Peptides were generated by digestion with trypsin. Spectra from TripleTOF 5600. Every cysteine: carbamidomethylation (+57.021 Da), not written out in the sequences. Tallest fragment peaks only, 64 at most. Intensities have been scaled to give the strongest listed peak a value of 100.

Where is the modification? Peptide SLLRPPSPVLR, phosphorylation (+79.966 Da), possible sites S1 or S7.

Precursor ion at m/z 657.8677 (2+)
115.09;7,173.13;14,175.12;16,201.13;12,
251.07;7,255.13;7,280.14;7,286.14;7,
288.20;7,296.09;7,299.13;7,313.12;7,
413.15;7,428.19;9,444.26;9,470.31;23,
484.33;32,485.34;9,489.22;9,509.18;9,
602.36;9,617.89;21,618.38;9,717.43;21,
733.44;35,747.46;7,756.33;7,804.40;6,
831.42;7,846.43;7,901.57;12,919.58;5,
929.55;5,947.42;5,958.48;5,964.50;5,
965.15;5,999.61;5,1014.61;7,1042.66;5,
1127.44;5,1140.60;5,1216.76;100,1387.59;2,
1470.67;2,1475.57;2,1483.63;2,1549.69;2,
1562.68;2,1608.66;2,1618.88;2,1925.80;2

Agreement with b2 at 201.13 and b4 at 470.31 is found for S7 but not for S1. The modification sits at S7, so the peptide is SLLRPPS[+79.9663]PVLR.

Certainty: confident
Marked peaks:
  733.44 b7-H3PO4
  484.33 y4
  470.31 b4
  175.12 y1
  173.13 a2
  201.13 b2
  288.20 y2
  747.46 y7-H3PO4
  831.42 b7
  929.55 b9-H3PO4
  1042.66 b10-H3PO4
  1140.60 b10